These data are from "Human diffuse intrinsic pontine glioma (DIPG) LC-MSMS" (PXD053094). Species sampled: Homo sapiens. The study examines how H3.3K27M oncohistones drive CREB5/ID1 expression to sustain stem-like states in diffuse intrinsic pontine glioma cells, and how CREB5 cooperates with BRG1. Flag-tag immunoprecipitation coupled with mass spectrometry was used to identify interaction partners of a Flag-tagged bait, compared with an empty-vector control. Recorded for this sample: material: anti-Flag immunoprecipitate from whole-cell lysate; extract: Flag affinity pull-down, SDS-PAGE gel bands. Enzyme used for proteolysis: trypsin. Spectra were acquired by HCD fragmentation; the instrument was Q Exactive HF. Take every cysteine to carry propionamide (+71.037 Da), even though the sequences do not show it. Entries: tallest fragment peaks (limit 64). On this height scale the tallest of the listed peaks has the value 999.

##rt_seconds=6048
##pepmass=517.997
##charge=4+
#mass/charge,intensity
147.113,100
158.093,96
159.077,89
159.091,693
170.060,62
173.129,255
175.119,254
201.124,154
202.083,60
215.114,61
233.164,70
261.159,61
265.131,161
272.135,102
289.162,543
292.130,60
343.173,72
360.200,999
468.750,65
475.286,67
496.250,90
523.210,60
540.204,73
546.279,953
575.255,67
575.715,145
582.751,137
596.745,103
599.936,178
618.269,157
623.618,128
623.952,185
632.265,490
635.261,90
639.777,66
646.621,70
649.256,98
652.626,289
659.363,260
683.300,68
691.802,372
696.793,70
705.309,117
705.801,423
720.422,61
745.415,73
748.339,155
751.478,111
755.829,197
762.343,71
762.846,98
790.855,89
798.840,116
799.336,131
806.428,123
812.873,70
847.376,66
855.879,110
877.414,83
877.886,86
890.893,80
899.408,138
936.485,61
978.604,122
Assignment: LSASSLTMESFAFLWAGGR + a potassium ion in place of a proton (+37.956 Da) (site open) [0.90]
Source protein: Heterogeneous nuclear ribonucleoprotein U (HNRNPU, Q00839)
Neutral mass: 2067.959 Da
Annotated peaks: 158.093 (y1-NH3+), 159.077 (internal-SA), 159.091 (immonium W), 173.129 (a2+), 175.119 (y1+), 201.124 (b2+), 215.114 (y2-NH3+), 233.164 (internal-FL-CO), 261.159 (internal-FL), 265.131 (y5-NH3++), 272.135 (y3-NH3+), 289.162 (y3+), 343.173 (y4-NH3+), 360.200 (y4+), 546.279 (y5+), 659.363 (y6+), 696.793 (y12-NH3++), 705.309 (y12++), 755.829 (y13++), 806.428 (y7+), 847.376 (y15-NH3++), 855.879 (y15++), 890.893 (y16-NH3++), 899.408 (y16++)